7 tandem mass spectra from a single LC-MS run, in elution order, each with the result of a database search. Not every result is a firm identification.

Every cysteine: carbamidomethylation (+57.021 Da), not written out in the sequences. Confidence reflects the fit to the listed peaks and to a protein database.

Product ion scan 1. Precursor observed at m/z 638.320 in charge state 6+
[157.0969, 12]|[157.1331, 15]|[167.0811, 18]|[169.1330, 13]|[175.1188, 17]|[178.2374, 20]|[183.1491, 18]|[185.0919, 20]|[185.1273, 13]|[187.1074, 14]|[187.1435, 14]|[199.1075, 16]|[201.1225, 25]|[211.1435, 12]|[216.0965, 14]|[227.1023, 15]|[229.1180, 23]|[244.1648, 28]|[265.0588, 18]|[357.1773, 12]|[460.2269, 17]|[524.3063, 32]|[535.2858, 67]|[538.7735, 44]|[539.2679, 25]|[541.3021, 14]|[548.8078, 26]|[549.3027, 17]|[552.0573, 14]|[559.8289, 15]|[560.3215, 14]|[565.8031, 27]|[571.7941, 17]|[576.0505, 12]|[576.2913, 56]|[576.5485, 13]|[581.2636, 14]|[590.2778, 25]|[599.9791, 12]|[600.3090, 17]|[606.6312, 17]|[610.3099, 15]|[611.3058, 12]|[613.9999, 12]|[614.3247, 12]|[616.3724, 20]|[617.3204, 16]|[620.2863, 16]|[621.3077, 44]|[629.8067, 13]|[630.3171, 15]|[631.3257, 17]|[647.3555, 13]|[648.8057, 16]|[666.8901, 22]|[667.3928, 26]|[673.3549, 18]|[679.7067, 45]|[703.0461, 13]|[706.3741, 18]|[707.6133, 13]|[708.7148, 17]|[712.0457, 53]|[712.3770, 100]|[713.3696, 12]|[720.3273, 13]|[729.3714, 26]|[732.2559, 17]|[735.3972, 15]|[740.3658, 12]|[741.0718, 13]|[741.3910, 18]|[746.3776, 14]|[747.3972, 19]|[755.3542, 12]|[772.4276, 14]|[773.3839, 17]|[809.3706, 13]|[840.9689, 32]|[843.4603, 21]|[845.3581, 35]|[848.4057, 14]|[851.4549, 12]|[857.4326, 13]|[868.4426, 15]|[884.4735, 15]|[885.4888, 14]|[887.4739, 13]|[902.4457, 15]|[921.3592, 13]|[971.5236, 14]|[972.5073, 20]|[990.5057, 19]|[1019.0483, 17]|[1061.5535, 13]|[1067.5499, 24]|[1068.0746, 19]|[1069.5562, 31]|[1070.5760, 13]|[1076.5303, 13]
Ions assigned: y(1)+ +R = 175.1188; y(10)++ = 524.3063; y(11)++ +A = 559.8289; y(12)++ +L = 616.3724; y(13)++ +T = 666.8901; y(16)++ +PNH = 840.9689; y(17)++ +S = 884.4735; y(19)+++ +TA = 647.3555; y(20)++ +P = 1019.0483; y(20)+++ = 679.7067; b(2)+ +IA = 185.1273; b(12)-H2O++ = 648.8057; a(2)+ = 157.1331; y(13)++ 13C = 667.3928
Call: IAKTPS[Phospho]PPEEPSPLPS[Phospho]PTASPNHTLAPASPAPVRPR
Confidence: 25%
Other contenders: IAKTPS[Phospho]PPEEPS[Phospho]PLPSPTASPNHTLAPASPAPVRPR (20%); IAKT[Phospho]PS[Phospho]PPEEPSPLPSPTASPNHTLAPASPAPVRPR (20%); IAKT[Phospho]PSPPEEPSPLPS[Phospho]PTASPNHTLAPASPAPVRPR (10%)

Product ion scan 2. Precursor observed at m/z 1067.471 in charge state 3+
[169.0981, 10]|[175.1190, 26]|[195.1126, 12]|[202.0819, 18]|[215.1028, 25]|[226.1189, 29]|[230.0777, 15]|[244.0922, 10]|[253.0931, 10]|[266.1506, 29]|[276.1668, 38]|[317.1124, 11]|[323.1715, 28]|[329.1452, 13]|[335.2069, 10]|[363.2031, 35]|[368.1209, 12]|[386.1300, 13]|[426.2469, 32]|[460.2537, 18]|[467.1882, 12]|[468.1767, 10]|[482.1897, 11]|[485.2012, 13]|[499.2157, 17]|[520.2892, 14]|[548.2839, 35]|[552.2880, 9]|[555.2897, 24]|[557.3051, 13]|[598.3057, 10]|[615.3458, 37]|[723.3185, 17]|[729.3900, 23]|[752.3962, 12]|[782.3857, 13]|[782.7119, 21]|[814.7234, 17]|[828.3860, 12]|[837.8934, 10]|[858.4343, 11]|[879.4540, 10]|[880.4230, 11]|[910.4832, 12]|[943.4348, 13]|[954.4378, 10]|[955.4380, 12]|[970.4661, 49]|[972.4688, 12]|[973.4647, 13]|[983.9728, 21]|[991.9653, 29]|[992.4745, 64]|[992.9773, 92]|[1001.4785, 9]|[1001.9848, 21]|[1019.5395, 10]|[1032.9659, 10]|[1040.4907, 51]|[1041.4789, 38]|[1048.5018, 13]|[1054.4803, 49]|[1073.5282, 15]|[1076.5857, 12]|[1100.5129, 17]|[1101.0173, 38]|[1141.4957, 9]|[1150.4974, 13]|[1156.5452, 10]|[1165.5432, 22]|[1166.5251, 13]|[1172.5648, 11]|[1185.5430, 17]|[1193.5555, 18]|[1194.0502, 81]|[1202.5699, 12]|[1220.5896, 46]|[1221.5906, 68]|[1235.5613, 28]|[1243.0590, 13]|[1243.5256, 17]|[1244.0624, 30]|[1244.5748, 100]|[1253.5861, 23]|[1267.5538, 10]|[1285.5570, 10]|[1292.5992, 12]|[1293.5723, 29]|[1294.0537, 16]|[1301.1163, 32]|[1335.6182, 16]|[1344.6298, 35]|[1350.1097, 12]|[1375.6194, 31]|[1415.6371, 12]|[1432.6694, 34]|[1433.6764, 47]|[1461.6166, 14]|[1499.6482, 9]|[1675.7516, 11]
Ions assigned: y(1)+ +R = 175.1190; y(2)+ +T = 276.1668; y(5)+ +PLE = 615.3458; y(6)+ +N = 729.3900; y(7)+ +E = 858.4343; y(8)+ +N = 972.4688; y(9)+ +T = 1073.5282; y(10)+ +F = 1220.5896; y(11)+ +D = 1335.6182; y(12)+ +P = 1432.6694; b(2)+ +VD = 215.1028; b(3)+ +N = 329.1452; y(10)-H2O+ = 1202.5699; y(12)-NH3+ = 1415.6371; y(17)-H3PO4++ = 992.4745; y(19)-H3PO4++ = 1100.5129; y(21)-H3PO4++ = 1193.5555; y(22)-H3PO4++ = 1244.0624; b(5)-H2O+ = 485.2012; y(8)+ 13C = 973.4647; y(17)-H3PO4++ 13C = 992.9773; y(19)-H3PO4++ 13C = 1101.0173; y(10)+ 13C = 1221.5906; y(12)+ 13C = 1433.6764
Call: VDNSSLTGESEPQTRS[Phospho]PDFTNENPLETR
Confidence: 85%
Other contenders: VDNSSLTGESEPQT[Phospho]RSPDFTNENPLETR (10%)
Modifications: phosphorylation on S16

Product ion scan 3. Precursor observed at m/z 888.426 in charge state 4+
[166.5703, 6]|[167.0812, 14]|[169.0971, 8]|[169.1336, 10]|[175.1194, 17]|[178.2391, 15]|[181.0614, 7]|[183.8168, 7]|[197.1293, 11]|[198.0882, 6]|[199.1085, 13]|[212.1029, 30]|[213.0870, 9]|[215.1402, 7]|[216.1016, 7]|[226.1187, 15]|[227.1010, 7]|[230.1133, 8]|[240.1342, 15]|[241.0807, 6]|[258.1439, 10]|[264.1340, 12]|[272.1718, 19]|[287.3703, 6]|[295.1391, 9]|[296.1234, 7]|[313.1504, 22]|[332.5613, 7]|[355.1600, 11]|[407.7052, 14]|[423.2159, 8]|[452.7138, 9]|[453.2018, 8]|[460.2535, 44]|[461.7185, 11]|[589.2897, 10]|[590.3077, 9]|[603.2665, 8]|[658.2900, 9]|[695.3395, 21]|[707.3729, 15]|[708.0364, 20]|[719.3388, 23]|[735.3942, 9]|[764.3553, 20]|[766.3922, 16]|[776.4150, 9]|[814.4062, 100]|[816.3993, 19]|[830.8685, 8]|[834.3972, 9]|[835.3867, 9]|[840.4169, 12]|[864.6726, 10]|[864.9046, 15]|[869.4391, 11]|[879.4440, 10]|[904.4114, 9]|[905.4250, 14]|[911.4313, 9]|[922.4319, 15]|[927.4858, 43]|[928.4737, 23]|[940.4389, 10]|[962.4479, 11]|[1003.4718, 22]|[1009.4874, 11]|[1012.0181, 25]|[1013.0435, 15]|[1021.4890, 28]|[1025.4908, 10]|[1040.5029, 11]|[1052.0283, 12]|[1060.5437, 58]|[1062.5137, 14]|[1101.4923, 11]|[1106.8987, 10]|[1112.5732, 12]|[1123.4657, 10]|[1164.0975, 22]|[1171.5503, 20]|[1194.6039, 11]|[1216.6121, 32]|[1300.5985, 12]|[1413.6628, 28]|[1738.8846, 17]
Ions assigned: y(1)+ +R = 175.1194; y(4)+ +PTS = 460.2535; y(5)+ +E = 589.2897; y(7)+ +PQ = 814.4062; y(7)++ = 407.7052; y(8)+ +L = 927.4858; y(10)+ +ED = 1171.5503; y(11)+ +E = 1300.5985; y(12)+ +L = 1413.6628; y(15)++ +PVK = 869.4391; y(18)++ +PST = 1012.0181; y(19)++ +P = 1060.5437; y(19)+++ = 707.3729; y(22)++ +PNT = 1216.6121; b(2)+ +EK = 258.1439; y(9)-NH3+ = 1025.4908; y(19)-NH3++ = 1052.0283; b(2)-H2O+ = 240.1342; b(7)-H3PO4+ = 764.3553; b(9)-H3PO4+ = 922.4319; b(9)-H3PO4++ = 461.7185; b(10)-H3PO4+ = 1021.4890; internal-VP-CO = 169.1336; internal-VP = 197.1293; internal-TP = 199.1085; internal-PN = 212.1029; internal-PD = 213.0870; internal-PQ = 226.1187; internal-EP = 227.1010; internal-PNT-H2O = 295.1391; internal-PNT = 313.1504; internal-PQE = 355.1600
Call: EKS[Phospho]PPDQSAVPNTPPSTPVKLEEDLPQEPTSR
Confidence: 65%
Other contenders: EKSPPDQS[Phospho]AVPNTPPSTPVKLEEDLPQEPTSR (20%)

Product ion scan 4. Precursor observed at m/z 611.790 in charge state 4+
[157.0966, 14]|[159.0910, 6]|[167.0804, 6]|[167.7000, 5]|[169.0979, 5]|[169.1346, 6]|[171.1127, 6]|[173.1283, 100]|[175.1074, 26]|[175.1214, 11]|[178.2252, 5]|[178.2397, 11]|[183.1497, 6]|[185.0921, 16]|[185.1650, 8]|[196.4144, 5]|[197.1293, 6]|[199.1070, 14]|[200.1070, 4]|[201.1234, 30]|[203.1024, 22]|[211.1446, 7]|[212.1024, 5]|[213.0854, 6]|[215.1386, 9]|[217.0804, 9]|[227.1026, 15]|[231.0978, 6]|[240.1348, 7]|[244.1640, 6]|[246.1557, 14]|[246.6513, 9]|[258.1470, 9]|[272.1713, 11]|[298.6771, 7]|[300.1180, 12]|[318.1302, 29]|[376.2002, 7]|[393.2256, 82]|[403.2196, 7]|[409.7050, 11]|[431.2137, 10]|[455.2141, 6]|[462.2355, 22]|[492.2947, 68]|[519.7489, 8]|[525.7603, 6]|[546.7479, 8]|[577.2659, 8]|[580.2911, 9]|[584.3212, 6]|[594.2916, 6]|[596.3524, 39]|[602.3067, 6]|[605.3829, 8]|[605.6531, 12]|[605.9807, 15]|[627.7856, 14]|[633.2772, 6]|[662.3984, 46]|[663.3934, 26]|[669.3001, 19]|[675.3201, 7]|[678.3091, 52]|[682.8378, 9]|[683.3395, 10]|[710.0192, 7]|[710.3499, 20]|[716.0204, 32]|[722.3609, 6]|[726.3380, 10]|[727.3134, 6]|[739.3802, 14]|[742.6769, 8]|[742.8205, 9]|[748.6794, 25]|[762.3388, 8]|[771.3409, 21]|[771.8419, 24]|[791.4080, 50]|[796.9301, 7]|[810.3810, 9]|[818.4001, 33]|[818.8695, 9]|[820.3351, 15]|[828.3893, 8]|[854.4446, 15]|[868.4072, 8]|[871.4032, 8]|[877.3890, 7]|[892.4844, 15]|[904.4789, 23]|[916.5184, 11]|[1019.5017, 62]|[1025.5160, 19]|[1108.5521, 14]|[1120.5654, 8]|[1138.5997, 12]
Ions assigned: y(1)+ +R = 175.1214; y(2)+ +A = 246.1557; y(3)+ +F = 393.2256; y(4)+ +V = 492.2947; y(4)++ = 246.6513; y(5)+ +L = 605.3829; y(6)+ +G = 662.3984; y(8)+ +TE = 892.4844; y(10)+ +SE = 1108.5521; y(19)+++ = 748.6794; b(2)+ +SL = 201.1234; y(3)-NH3+ = 376.2002; b(8)-NH3++ = 455.2141; b(16)-H3PO4++ = 871.4032; a(2)+ = 173.1283; internal-SET-H2O = 300.1180; internal-SET = 318.1302
Call: SLPELDRDKS[Phospho]DSETEGLVFAR
Confidence: 55%
Other contenders: SLPELDRDKSDS[Phospho]ETEGLVFAR (30%)

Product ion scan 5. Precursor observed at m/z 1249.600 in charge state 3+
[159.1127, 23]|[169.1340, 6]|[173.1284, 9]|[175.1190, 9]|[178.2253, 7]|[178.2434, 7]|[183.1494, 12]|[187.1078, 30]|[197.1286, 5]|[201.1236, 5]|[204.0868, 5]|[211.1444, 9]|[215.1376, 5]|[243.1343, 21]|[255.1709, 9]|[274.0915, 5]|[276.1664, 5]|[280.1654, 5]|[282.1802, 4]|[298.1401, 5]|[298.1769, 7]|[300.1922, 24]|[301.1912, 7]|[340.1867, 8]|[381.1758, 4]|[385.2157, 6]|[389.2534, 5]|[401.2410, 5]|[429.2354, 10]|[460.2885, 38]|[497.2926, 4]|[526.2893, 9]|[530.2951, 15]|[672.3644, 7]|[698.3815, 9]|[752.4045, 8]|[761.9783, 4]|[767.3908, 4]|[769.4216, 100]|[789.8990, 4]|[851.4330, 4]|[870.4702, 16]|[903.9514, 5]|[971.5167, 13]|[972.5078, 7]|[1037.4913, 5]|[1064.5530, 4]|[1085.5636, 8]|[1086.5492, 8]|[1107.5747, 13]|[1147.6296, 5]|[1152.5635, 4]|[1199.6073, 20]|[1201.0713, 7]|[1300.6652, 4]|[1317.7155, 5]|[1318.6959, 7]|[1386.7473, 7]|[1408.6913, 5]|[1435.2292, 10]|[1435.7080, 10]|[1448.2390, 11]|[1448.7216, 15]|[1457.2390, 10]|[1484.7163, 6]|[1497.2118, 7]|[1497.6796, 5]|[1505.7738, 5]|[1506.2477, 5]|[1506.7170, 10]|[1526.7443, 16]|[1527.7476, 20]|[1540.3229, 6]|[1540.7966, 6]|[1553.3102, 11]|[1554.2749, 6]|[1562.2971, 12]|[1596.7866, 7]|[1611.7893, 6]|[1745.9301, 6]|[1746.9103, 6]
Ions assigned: y(1)+ +R = 175.1190; y(2)+ +T = 276.1664; y(3)+ +L = 389.2534; y(4)+ +A = 460.2885; y(6)+ +PD = 672.3644; y(7)+ +P = 769.4216; y(7)++ = 385.2157; y(8)+ +T = 870.4702; y(9)+ +T = 971.5167; y(10)+ +N = 1085.5636; y(11)+ +N = 1199.6073; y(14)+ +PTE = 1526.7443; b(2)+ +SV = 187.1078; b(3)+ +I = 300.1922; b(4)+ +E = 429.2354; b(5)+ +P = 526.2893; y(27)-NH3++ = 1497.6796; b(3)-H2O+ = 282.1802; b(17)-H3PO4+ = 1745.9301; b(22)-H2O++ = 1201.0713; a(2)+ = 159.1127; a(4)+ = 401.2410; internal-PV-CO = 169.1340; internal-VT-CO = 173.1284; internal-PL-CO = 183.1494; internal-PV = 197.1286; internal-VT = 201.1236; internal-PL = 211.1444; internal-LT = 215.1376; internal-IE = 243.1343; internal-PVT-H2O = 280.1654; internal-PVT = 298.1769; internal-IEP = 340.1867; internal-PPDA = 381.1758; y(14)+ 13C = 1527.7476
Call: SVIEPLPVTPTRDVATS[Phospho]PIS[Phospho]PTENNTTPPDALTR
Confidence: 50%
Other contenders: SVIEPLPVT[Phospho]PTRDVATSPIS[Phospho]PTENNTTPPDALTR (20%); SVIEPLPVT[Phospho]PTRDVATS[Phospho]PISPTENNTTPPDALTR (10%); SVIEPLPVTPTRDVAT[Phospho]SPIS[Phospho]PTENNTTPPDALTR (5%)

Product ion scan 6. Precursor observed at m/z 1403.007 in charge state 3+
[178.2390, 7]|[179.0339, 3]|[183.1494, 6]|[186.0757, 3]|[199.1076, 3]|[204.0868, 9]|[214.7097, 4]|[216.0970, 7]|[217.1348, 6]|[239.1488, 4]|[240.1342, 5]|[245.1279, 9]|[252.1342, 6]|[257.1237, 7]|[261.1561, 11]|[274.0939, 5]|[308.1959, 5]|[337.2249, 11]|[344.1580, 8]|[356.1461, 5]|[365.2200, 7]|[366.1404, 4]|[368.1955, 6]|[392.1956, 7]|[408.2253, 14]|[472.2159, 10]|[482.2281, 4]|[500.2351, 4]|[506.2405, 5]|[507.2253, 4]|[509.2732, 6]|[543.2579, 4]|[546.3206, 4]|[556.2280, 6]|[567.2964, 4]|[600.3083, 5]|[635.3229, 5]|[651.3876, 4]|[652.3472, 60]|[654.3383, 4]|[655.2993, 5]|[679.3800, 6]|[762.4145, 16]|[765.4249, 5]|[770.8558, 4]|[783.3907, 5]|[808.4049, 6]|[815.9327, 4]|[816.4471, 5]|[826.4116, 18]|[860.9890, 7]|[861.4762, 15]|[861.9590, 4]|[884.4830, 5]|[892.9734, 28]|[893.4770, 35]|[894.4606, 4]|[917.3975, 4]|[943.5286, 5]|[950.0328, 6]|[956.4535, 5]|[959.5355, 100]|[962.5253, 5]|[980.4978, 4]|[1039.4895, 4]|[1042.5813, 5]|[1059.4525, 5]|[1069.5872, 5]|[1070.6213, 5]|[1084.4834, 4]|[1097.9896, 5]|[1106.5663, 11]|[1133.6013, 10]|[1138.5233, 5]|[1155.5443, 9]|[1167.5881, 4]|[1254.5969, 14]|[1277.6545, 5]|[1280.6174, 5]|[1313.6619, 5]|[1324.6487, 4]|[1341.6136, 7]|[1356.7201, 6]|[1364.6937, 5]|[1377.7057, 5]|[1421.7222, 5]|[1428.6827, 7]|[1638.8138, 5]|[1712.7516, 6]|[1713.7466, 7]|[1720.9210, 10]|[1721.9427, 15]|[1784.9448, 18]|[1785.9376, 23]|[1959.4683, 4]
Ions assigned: y(2)+ +NK = 261.1561; y(3)+ +F = 408.2253; y(5)+ +PF = 652.3472; y(6)+ +L = 765.4249; y(8)+ +PP = 959.5355; y(9)+ +M[Oxidation] = 1106.5663; y(15)++ = 815.9327; y(17)+ +PG = 1784.9448; y(17)++ = 892.9734; b(2)+ +SQ = 216.0970; b(3)+ +Q = 344.1580; b(4)+ +Q = 472.2159; b(5)+ +K = 600.3083; b(7)+ +PE = 826.4116; b(9)+ +EE = 1084.4834; b(10)+ +A = 1155.5443; b(11)+ +V = 1254.5969; b(12)+ +S = 1341.6136; b(13)+ +S = 1428.6827; y(5)-NH3+ = 635.3229; b(7)-H2O+ = 808.4049; b(10)-NH3+ = 1138.5233; b(16)-H3PO4+ = 1712.7516; internal-PT = 199.1076; internal-PF-CO = 217.1348; internal-PF = 245.1279; internal-PGP = 252.1342; internal-QQ = 257.1237; internal-PPL = 308.1959; internal-PEE = 356.1461; internal-IPGP = 365.2200; internal-PFF = 392.1956; internal-PTATE = 500.2351; internal-PFFN = 506.2405; internal-PGPLGS = 509.2732; internal-PEEEA = 556.2280; y(17)++ 13C = 893.4770; b(16)-H3PO4+ 13C = 1713.7466; y(17)+ 13C = 1785.9376
Call: SQQQKPEEEAVSSSQS[Phospho]PTATEIPGPLGSGLM[Oxidation]PPLPFFNK
Confidence: 70%
Other contenders: SQQQKPEEEAVSSS[Phospho]QSPTATEIPGPLGSGLM[Oxidation]PPLPFFNK (10%); SQQQKPEEEAVSSSQSPTAT[Phospho]EIPGPLGSGLM[Oxidation]PPLPFFNK (5%); SQQQKPEEEAVSSSQSPT[Phospho]ATEIPGPLGSGLM[Oxidation]PPLPFFNK (5%)

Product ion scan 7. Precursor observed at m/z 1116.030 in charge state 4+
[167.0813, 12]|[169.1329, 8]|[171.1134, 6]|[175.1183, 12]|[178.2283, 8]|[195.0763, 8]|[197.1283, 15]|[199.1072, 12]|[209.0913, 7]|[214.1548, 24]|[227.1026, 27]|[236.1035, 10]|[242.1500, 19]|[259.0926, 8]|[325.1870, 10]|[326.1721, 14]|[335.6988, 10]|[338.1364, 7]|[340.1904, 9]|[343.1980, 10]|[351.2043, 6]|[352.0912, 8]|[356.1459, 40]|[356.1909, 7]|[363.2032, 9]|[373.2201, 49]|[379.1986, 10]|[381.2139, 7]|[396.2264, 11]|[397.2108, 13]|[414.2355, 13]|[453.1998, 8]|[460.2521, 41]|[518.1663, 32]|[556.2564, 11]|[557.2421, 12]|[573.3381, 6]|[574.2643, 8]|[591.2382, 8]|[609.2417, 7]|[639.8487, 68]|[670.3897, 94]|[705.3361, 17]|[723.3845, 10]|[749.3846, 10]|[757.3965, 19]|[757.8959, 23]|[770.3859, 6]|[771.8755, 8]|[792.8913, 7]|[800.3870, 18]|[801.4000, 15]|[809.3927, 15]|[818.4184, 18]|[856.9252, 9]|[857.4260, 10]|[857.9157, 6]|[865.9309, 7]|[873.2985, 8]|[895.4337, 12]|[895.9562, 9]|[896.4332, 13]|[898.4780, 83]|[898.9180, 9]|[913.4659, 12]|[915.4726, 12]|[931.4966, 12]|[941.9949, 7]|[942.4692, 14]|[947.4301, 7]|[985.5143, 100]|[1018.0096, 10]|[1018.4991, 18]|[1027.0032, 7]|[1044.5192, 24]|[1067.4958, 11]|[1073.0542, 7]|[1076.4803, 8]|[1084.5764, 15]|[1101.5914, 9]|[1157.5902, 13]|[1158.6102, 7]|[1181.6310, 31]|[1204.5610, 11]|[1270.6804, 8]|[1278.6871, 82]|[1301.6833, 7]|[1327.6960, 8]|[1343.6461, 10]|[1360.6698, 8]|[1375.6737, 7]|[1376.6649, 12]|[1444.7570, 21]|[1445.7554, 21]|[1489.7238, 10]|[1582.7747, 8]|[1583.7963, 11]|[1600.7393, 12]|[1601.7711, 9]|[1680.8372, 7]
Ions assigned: y(1)+ +R = 175.1183; y(3)+ +PT = 373.2201; y(4)+ +S = 460.2521; y(5)+ +L = 573.3381; y(6)+ +P = 670.3897; y(6)++ = 335.6988; y(8)+ +PM = 898.4780; y(9)+ +S = 985.5143; y(10)+ +V = 1084.5764; y(11)+ +P = 1181.6310; y(12)+ +P = 1278.6871; y(12)++ = 639.8487; y(14)++ +PS[Phospho] = 771.8755; y(29)++ = 1600.7393; b(2)+ +QL = 242.1500; b(3)+ +T = 343.1980; b(4)+ +A = 414.2355; b(5)+ +C = 574.2643; b(12)+ = 1360.6698; b(14)++ +QE = 809.3927; b(15)++ +I = 865.9309; y(3)-NH3+ = 356.1909; y(14)-H3PO4+ = 1444.7570; b(3)-H2O+ = 325.1870; b(3)-NH3+ = 326.1721; b(4)-H2O+ = 396.2264; b(4)-NH3+ = 397.2108; b(5)-H2O+ = 556.2564; b(5)-NH3+ = 557.2421; b(8)-H2O+ = 895.4337; b(12)-NH3+ = 1343.6461; b(14)-H2O++ = 800.3870; b(15)-H2O++ = 856.9252; b(15)-NH3++ = 857.4260; b(16)-H2O++ = 913.4659; b(17)-NH3++ = 942.4692; a(2)+ = 214.1548; internal-PV-CO = 169.1329; internal-LG = 171.1134; internal-PV = 197.1283; internal-PT = 199.1072; internal-PE-H2O = 209.0913; internal-PE = 227.1026; internal-EE = 259.0926; internal-PEE-H2O = 338.1364; internal-PSS[Phospho] = 352.0912; internal-PEE = 356.1459; internal-PPVS = 381.2139; internal-PEEP = 453.1998; internal-PHNVQE = 705.3361; b(8)-H2O+ 13C = 896.4332; y(14)-H3PO4+ 13C = 1445.7554
Call: QLTACPELPHNVQEILGLAQPEEPSS[Phospho]PS[Phospho]PPVSPMPLSPTR
Confidence: 80%
Other contenders: QLTACPELPHNVQEILGLAQPEEPS[Phospho]SPS[Phospho]PPVSPMPLSPTR (15%)

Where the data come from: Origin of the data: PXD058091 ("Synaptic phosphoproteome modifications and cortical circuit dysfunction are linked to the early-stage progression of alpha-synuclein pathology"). organism=Mus musculus. Mice were injected in the cortex or striatum with mouse alpha-synuclein preformed fibrils (PFFs) or monomeric alpha-synuclein as control to model early synucleinopathy. Phosphoproteomics of sensorimotor cortex homogenates 3 months post-injection compares PFF- versus monomer-injected animals for each injection site. Sample details: strain: C57; material: sensorimotor cortex homogenate; treatment: alpha-synuclein preformed fibrils; time: 3 months post-injection; extract: phosphopeptide enrichment (PolyMAC). Protease for the digest: trypsin. For these measurements the instrument was Orbitrap Fusion Lumos and fragmentation was done by HCD.